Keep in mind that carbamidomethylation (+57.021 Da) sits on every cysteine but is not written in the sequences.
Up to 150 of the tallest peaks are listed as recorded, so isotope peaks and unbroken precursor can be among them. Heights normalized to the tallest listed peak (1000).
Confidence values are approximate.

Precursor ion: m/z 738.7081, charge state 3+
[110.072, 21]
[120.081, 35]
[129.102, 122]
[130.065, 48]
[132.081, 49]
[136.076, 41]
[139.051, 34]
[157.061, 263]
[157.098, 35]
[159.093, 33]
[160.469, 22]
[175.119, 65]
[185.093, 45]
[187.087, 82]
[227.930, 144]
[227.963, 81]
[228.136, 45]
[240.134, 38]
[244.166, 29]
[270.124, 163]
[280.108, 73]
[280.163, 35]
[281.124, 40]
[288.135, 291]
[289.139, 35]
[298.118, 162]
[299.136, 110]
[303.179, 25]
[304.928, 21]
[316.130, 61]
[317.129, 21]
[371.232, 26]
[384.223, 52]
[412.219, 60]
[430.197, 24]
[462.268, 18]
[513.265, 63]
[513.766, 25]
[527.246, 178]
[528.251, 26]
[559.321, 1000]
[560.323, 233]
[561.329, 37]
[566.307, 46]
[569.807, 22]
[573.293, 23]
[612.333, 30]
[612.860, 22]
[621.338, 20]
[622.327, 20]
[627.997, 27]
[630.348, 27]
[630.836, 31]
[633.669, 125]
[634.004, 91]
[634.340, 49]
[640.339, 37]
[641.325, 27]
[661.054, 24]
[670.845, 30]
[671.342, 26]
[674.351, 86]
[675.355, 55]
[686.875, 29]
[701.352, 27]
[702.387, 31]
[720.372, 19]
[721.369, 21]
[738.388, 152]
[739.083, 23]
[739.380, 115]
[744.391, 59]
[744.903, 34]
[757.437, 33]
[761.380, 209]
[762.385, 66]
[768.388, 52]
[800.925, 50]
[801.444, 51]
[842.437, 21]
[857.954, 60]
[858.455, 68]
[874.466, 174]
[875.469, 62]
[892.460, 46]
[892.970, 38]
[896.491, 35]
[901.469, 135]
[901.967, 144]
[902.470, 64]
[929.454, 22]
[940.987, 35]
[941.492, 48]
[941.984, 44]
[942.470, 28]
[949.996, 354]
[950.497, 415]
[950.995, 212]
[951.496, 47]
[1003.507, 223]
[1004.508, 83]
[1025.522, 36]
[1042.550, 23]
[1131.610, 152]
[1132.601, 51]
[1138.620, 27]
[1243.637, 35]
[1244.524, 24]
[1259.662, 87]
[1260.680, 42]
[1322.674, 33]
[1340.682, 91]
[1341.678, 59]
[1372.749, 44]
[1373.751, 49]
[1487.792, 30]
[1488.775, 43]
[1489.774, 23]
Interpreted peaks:
175.119: y1+ +R
462.268: y4+ +SSI
559.321: y5+ +P
280.163: y5++
674.351: y6+ +D
761.380: y7+ +S
874.466: y8+ +L
1003.507: y9+ +E
1131.610: y10+ +K
566.307: y10++
1259.662: y11+ +Q
1372.749: y12+ +L
686.875: y12++
744.391: y13++ +D
800.925: y14++ +L
857.954: y15++ +N
901.469: y16++ +S
949.996: y17++ +P
633.669: y17+++
316.130: b2+ +EW
892.460: y16-H2O++
940.987: y17-H2O++
941.492: y17-NH3++
298.118: b2-H2O+
288.135: a2+
157.098: internal PS-CO
185.093: internal PS
228.136: internal NL
281.124: internal PSN-H2O
299.136: internal PSN
371.232: internal KEL
412.219: internal PSNL
430.197: internal SNLD
527.246: internal PSNLD
159.093: imm(W)
289.139: a2+ isotope
528.251: internal PSNLD isotope
560.323: y5+ isotope
561.329: y5+ 2nd isotope
634.004: y17+++ isotope
634.340: y17+++ 2nd isotope
675.355: y6+ isotope
762.385: y7+ isotope
858.455: y15++ isotope
875.469: y8+ isotope
901.967: y16++ isotope
902.470: y16++ 2nd isotope
950.497: y17++ isotope
950.995: y17++ 2nd isotope
951.496: y17++ 3rd isotope
1004.508: y9+ isotope
1373.751: y12+ isotope
Sequences that fit:
1. EWPSNLDLQKELSDPSSIR - secure
PTMs: none
Formula: C96H152N26O34
Calculated mass: 2213.0964 Da
Mass error: +2.7 ppm
Matched intensity: 66%
Backbone bonds with an ion: 15 of 18
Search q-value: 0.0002
Precursor neutral mass: 2213.102 Da
Order taken from the database: E1-W2, S16-I18

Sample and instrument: The study covers Mus musculus and Heterocephalus glaber. Conditions of this sample: extract: in-gel tryptic digest. Cleaved with trypsin. Fragmentation: HCD; instrument: Orbitrap Exploris 480.